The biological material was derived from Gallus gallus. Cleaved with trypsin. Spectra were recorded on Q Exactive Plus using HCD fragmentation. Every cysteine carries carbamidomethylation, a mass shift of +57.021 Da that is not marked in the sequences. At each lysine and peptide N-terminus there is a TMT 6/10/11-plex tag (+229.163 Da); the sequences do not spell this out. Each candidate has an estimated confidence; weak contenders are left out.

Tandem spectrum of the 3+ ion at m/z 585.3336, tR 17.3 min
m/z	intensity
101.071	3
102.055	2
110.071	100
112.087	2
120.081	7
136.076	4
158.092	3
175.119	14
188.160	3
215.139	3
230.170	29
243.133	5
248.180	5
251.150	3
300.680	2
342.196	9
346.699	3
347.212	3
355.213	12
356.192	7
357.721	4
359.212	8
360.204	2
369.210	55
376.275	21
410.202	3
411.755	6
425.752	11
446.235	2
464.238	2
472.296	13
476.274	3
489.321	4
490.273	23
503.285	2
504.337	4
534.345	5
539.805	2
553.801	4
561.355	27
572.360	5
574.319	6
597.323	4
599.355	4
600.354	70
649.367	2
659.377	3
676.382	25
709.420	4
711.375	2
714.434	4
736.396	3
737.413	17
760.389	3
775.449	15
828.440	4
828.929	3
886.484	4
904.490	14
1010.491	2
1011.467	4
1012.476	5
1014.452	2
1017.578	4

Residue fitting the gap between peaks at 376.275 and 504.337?
The difference is 128.062, which corresponds to glutamine (Q), residue mass 128.059.

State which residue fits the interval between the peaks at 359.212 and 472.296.
The peaks are 113.084 apart, matching leucine or isoleucine (L/I) with residue mass 113.084.

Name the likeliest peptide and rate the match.
- ELQHLEVDGQK | almost certain, 99%

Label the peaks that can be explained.
101.071 (imm Q), 102.055 (imm E), 110.071 (imm H), 215.139 (internal-LE-CO), 230.170 (cleaved tag), 243.133 (internal-LE), 251.150 (internal-HL), 359.212 (b1), 360.204 (b4-H2O^2), 369.210 (b4^2), 376.275 (y1), 425.752 (b5^2), 472.296 (b2), 490.273 (b6^2), 504.337 (y2), 539.805 (b7^2), 561.355 (y3), 572.360 (a3), 597.323 (b8^2), 600.354 (b3), 676.382 (y4), 709.420 (a4), 737.413 (b4), 775.449 (y5), 886.484 (y6-H2O), 904.490 (y6), 1017.578 (y7)

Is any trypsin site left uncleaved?
The peptide contains none.